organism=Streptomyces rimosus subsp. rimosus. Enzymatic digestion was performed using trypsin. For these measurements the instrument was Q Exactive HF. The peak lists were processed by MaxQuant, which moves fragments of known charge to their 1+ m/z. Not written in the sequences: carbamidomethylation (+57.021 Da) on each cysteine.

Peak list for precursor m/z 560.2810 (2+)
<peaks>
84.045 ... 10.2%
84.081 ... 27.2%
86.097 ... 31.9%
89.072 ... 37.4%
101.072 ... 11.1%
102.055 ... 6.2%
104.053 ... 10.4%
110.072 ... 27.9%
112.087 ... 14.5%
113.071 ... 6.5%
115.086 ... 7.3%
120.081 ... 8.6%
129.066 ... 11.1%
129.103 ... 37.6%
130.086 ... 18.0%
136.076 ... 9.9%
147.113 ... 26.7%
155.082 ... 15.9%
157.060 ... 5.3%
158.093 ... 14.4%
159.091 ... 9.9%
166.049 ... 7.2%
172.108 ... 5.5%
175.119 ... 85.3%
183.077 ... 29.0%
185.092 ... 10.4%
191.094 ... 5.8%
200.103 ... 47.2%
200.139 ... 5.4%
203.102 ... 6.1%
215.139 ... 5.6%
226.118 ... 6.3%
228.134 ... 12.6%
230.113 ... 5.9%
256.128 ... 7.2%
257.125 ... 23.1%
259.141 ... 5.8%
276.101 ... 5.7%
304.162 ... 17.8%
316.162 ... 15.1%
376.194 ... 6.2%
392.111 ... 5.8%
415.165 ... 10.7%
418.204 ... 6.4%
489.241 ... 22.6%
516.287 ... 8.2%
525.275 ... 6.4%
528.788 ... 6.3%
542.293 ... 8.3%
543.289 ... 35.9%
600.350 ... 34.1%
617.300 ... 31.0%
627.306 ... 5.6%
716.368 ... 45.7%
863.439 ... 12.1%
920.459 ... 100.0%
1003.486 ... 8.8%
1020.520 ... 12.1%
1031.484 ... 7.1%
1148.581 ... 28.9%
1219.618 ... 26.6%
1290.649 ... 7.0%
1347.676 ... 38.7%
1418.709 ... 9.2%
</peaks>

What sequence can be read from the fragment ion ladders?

Charge 2+ and m/z 560.2810 put the neutral mass of the precursor at 1118.547 Da.

With water plus a proton (19.018) as the starting point, the y ladder from the C-terminus reads:
y1 175.119: +156.101 = R
y3 418.204: +243.085 = maybe D + Q, or E + N, or G + W; order not shown
y4 489.241: +71.037 = A
y5 617.300: +128.059 = Q
y6 716.368: +99.068 = V
y7 863.439: +147.071 = F
y8 920.459: +57.020 = G
From the final y ion to the whole peptide (MH+): 199.10 = maybe A + Q; order not shown

Reading from the N-terminal end, the b series starts at a proton (1.007):
b2 200.103: +199.096 = maybe A + Q; order not shown
b3 257.125: +57.022 = G

Result: {199.096}GFVQA{243.085}R, incomplete where a mass is shown.

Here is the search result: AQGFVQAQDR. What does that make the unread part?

Gap 199.096 -> AQ (199.096)
Gap 243.085 -> QD (243.086)
The peptide's calculated mass is 1118.547 Da.

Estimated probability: 0.99
What each peak is: 84.045: Imm-Q-NH3, 101.072: Imm-Q, 112.087: Imm-R-NH3, 120.081: Imm-F, 158.093: y1-NH3, 172.108: a2, 175.119: y1, 183.077: b2-NH3, 200.103: b2, 257.125: b3, 418.204: y3, 489.241: y4, 617.300: y5, 716.368: y6, 863.439: y7, 920.459: y8, 1031.484: y9-NH3